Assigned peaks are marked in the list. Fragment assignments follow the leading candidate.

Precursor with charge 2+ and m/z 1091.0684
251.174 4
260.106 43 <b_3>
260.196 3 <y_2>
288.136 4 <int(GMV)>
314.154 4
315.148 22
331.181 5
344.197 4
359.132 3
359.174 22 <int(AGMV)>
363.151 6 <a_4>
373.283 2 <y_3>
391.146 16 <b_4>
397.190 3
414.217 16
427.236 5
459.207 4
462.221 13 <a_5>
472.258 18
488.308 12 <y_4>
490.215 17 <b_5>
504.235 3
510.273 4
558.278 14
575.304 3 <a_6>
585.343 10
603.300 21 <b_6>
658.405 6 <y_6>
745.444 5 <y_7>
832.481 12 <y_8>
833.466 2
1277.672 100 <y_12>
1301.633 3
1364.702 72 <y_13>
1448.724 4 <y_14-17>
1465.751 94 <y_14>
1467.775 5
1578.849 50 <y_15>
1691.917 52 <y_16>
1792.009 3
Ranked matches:
  MAGMVLLTSPNSFSSGIDLLK (secure)
Modified residues: none; Elemental formula: C96H161N23O30S2; Calculated mass: 2180.1221 Da; Precursor mass error: +0.1 ppm; Explained intensity: 81%; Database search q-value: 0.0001

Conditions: This one is from Nitrososphaera viennensis EN76. The sample: strain: EN76; material: cells; treatment: copper limitation (TETA chelator); time: 13 days; extract: TRIzol protein extract. For digestion, trypsin was used. The instrument in this experiment was Q Exactive Plus. Where isotope peaks gave a fragment's charge, it was converted to its singly charged m/z.